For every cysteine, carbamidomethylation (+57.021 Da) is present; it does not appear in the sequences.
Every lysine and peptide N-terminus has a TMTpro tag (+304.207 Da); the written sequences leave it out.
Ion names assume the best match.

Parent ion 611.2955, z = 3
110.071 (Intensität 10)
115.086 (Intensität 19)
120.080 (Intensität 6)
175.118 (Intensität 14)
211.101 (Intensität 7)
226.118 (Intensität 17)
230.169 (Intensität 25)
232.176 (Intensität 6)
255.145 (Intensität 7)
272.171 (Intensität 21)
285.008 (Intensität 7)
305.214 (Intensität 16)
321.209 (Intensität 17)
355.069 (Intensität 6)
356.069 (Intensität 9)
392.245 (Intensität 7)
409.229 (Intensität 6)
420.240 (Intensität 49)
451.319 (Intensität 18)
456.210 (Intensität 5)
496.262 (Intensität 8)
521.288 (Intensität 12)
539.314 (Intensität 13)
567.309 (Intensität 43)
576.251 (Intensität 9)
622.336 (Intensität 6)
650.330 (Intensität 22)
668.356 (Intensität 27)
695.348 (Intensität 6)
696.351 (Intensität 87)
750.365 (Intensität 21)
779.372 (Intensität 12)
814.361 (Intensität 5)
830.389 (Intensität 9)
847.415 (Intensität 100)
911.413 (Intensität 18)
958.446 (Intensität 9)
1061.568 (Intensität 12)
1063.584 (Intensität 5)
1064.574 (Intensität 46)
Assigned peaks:
y1	175.118
y2	272.171
y3	409.229
y4	496.262
y7	814.361
y8	911.413
y8++	456.210
b1	420.240
b2	567.309
b3	696.351
y2-NH3	255.145
y7-CH4SO	750.365
y8-CH4SO	847.415
a1	392.245
a2	539.314
a3	668.356
PQ internal	226.118
immonium H	110.071
immonium F	120.080
cleaved tag	305.214
Top hit: DFEPQPGNM(+15.99)SHPR
ID confidence: 0.85
Other possibilities: DFEPQP(+15.99)GNMSHPR (0.10)
Too few site-determining ions to place the modification firmly.
Calculated monoisotopic mass: 1830.8644 Da
Bonds covered: 9 of 12
From protein: Ubiquitin carboxyl-terminal hydrolase 7 (Usp7, Q6A4J8)
Protein's organism: Mus musculus
Order taken from the database: P4-Q5, G7-M9

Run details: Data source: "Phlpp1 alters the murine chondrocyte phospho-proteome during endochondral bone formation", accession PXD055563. The specimen is from Mus musculus. The digestion used trypsin. Measured on Orbitrap Fusion Lumos.